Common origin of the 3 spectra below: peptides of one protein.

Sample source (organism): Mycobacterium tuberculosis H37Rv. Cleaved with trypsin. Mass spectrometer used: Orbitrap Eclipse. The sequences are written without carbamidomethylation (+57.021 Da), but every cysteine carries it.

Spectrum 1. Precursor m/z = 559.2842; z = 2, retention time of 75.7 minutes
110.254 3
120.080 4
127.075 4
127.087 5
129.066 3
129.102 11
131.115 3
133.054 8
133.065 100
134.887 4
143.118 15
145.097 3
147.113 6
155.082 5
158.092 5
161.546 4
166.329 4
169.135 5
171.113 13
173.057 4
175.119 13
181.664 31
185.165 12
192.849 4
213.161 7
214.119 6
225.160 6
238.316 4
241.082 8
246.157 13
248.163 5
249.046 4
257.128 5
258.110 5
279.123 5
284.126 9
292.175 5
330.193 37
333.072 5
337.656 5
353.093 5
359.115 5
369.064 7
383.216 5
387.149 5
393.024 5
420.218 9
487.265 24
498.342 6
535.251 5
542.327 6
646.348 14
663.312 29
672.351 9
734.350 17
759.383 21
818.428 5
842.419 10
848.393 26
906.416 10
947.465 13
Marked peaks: 175.119 [y1]; 420.218 [y4]; 535.251 [y5]; 663.312 [y7]; 734.350 [y8]; 848.393 [y9]; 947.465 [y10]; 171.113 [b2]; 158.092 [y1-NH3]; 143.118 [a2]
Proposed peptide: VAVNAGADSTGR
Confidence: 99%

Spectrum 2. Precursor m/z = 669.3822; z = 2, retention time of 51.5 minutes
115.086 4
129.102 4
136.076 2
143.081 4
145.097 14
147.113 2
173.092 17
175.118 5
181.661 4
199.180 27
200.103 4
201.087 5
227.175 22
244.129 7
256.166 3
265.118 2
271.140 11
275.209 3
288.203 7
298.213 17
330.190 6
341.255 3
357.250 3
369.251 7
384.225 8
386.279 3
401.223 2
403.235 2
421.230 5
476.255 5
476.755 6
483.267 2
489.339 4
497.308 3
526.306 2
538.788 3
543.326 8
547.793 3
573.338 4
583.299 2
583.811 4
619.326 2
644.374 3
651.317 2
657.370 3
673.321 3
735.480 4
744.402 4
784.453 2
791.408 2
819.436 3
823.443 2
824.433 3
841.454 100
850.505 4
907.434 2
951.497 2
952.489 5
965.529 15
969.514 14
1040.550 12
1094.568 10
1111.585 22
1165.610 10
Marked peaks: 175.118 [y1]; 543.326 [y5]; 657.370 [y6]; 744.402 [y7]; 841.454 [y8]; 421.230 [y8 2+]; 969.514 [y9]; 1040.550 [y10]; 1111.585 [y11]; 227.175 [b2]; 298.213 [b3]; 369.251 [b4]; 497.308 [b5]; 823.443 [y8-H2O]; 824.433 [y8-NH3]; 951.497 [y9-H2O]; 952.489 [y9-NH3]; 476.255 [y9-H2O 2+]; 1094.568 [y11-NH3]; 199.180 [a2]; 341.255 [a4]; 115.086 [internal-AA-CO]; 143.081 [internal-AA]; 145.097 [internal-TA-CO]; 173.092 [internal-TA]; 200.103 [internal-AQ]; 256.166 [internal-IAA]; 271.140 [internal-AAQ]; 384.225 [internal-IAAQ]; 476.755 [y9-H2O 2+ isotope]
Proposed peptide: LIAAQPSNPTAVR
Confidence: 99%

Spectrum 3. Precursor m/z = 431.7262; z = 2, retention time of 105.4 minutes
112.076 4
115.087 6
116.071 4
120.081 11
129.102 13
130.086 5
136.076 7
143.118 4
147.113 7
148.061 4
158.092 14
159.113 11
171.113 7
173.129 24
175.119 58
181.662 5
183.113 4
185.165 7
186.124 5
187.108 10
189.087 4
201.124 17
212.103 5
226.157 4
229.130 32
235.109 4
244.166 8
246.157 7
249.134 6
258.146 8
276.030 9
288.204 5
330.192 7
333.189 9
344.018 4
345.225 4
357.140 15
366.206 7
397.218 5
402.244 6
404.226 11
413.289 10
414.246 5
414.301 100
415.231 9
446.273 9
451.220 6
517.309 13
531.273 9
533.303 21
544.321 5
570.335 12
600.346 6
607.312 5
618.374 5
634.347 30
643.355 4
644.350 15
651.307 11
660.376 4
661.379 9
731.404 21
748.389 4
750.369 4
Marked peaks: 175.119 [y1]; 246.157 [y2]; 333.189 [y3]; 446.273 [y4]; 533.303 [y5]; 634.347 [y6]; 731.404 [y7]; 366.206 [y7 2+]; 158.092 [y1-NH3]; 229.130 [y2-NH3]
Proposed peptide: MPTSLSAR
Confidence: 99%

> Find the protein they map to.
Uncharacterized HTH-type transcriptional regulator Rv0023 (Rv0023, P9WMI3).

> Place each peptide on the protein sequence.
LIAAQPSNPTAVR (80-92), VAVNAGADSTGR (158-169), MPTSLSAR (188-195).

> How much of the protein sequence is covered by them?
The peptides cover 33 of the 256 residues, i.e. 13%.